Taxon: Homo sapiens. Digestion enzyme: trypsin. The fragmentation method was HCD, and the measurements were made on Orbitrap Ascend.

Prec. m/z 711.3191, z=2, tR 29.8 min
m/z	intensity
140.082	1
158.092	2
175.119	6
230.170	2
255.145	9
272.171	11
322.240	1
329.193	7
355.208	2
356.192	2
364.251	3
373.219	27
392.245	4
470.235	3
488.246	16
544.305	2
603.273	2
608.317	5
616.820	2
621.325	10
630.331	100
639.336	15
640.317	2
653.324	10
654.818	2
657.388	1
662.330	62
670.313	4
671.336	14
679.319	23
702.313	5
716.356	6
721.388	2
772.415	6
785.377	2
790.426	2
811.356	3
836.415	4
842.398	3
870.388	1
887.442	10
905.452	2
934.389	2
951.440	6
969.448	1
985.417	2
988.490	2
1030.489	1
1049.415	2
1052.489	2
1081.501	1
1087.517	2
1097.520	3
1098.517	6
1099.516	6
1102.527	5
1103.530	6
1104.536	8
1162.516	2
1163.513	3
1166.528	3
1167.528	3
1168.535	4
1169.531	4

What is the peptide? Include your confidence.
(tmtpro)-SM(ox)S(ph)IDDTPR [0.98]

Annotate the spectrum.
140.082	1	?
158.092	2	y1-NH3
175.119	6	y1
230.170	2	?
255.145	9	y2-NH3
272.171	11	y2
322.240	1	?
329.193	7	?
355.208	2	y3-H2O
356.192	2	y3-NH3
364.251	3	a1
373.219	27	y3
392.245	4	b1
470.235	3	y4-H2O
488.246	16	y4
544.305	2	?
603.273	2	y5
608.317	5	?
616.820	2	?
621.325	10	?
630.331	100	?
639.336	15	?
640.317	2	?
653.324	10	?
654.818	2	?
657.388	1	?
662.330	62	prec-H3PO4++
670.313	4	?
671.336	14	?
679.319	23	prec-CH4SO++
702.313	5	prec-H2O++
716.356	6	y6
721.388	2	b4-H3PO4
772.415	6	?
785.377	2	y7-H3PO4
790.426	2	?
811.356	3	?
836.415	4	b5-H3PO4
842.398	3	?
870.388	1	b5-CH4SO
887.442	10	?
905.452	2	?
934.389	2	b5
951.440	6	b6-H3PO4
969.448	1	?
985.417	2	b6-CH4SO
988.490	2	?
1030.489	1	?
1049.415	2	b6
1052.489	2	b7-H3PO4
1081.501	1	?
1087.517	2	?
1097.520	3	?
1098.517	6	?
1099.516	6	?
1102.527	5	?
1103.530	6	?
1104.536	8	?
1162.516	2	?
1163.513	3	?
1166.528	3	?
1167.528	3	?
1168.535	4	?
1169.531	4	?

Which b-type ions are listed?
b1, b5 and b6.

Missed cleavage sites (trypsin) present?
No missed sites.

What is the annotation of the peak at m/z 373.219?
The ion y3 gives the peak at m/z 373.219; it corresponds to the last 3 residues (TPR), charge 1+.

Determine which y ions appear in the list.
y1, y2, y3, y4, y5 and y6.